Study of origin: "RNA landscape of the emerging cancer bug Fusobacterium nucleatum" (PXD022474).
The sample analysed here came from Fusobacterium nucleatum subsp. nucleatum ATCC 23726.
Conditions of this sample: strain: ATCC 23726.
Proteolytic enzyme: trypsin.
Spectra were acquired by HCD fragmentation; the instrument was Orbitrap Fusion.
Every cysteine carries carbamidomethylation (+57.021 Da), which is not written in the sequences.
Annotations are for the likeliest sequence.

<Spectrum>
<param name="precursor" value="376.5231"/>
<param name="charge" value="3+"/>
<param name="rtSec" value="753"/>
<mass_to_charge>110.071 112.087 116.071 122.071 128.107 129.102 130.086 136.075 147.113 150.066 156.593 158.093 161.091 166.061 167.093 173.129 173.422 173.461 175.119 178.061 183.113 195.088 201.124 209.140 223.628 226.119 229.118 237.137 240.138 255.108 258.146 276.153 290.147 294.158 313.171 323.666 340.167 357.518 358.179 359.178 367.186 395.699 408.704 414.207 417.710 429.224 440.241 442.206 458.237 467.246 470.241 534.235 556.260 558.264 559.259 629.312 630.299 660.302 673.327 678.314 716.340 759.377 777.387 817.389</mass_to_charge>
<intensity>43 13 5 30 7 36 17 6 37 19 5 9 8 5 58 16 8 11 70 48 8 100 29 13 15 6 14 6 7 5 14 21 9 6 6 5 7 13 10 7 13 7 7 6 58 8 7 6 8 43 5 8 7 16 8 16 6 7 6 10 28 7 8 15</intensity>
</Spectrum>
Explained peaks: 195.088 b2, 175.119 y1, 167.093 a2, 417.710 y7 2+, 467.246 y8 2+, 110.071 immonium H, 201.124 internal-VT, 716.340 y6-NH3, 629.312 y5-NH3, 558.264 y4-NH3, 173.129 internal-VT-CO, 223.628 y3 2+, 817.389 y7-NH3, 367.186 y6 2+, 209.140 internal-HV-CO, 112.087 immonium R-NH3, 357.518 y9 3+, 358.179 y6-H2O 2+, 158.093 y1-NH3, 290.147 y2, 458.237 y8-H2O 2+, 183.113 internal-VT-H2O, 429.224 y3-NH3, 408.704 y7-H2O 2+, 294.158 b3, 237.137 internal-HV, 323.666 y5 2+
Proposed peptide: GHVTSAERDR (prob. 99%)
Error: -0.4 ppm
Bond coverage: 8 of 9
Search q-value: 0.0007
Protein match: Metallo-beta-lactamase domain protein (fprA, D5RFV7)
Location: 377-386
Organism: Fusobacterium nucleatum
Residues the ladder does not order: A6-E7